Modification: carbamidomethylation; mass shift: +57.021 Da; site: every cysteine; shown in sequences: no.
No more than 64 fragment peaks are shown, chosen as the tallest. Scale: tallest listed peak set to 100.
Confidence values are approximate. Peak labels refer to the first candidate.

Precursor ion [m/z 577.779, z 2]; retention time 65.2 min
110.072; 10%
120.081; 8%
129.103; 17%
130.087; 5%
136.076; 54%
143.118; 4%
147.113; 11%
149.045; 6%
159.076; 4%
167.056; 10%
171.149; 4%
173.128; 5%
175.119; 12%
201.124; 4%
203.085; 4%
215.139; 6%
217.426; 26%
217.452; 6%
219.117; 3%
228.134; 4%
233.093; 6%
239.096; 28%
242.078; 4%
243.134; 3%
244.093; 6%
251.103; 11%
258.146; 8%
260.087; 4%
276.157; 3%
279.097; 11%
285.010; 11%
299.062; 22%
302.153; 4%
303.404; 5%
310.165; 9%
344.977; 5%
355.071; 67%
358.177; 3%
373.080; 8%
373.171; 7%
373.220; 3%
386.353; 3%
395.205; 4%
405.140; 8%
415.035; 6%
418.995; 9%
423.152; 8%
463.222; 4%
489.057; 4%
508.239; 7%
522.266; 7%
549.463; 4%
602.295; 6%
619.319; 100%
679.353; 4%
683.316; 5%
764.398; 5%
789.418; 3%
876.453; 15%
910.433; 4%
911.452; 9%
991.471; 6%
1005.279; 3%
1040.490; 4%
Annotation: 175.119 [y1+ +R], 522.266 [y4+ +PYS], 619.319 [y5+ +P], 310.165 [y5++], 789.418 [y7+ +GI], 876.453 [y8+ +S], 991.471 [y9+ +D], 279.097 [b2+ +YD], 423.152 [b4+ +SG], 602.295 [y5-NH3+], 405.140 [b4-H2O+], 251.103 [a2+], 242.078 [int(DSG-H2O)], 258.146 [int(SGI)], 260.087 [int(DSG)], 358.177 [int(PPY)], 373.171 [int(DSGI)], 136.076 [imm. Y]
ID: YDSGIPPYSR
Assignment confidence: very high
Intensity explained: 42%
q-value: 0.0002
Protein: Voltage-gated potassium channel subunit beta-2 (KCNAB2, Q13303)
Protein's organism: Homo sapiens
Observed mass: 1153.543 Da
Order not fixed by the main ion series: P7-S9

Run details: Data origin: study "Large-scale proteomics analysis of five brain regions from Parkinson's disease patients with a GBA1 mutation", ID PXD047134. The material is from Homo sapiens. Non-targeted proteomics of post-mortem brain tissue from Parkinson's disease patients with a GBA1 mutation, idiopathic Parkinson's disease patients and matched controls. The study asks how protein levels and pathways differ between these groups across five brain regions. Recorded for this sample: material: brain tissue; clinical group: idiopathic Parkinson's disease. Cleavage enzyme: trypsin. Fragmentation: HCD; instrument: Q Exactive HF.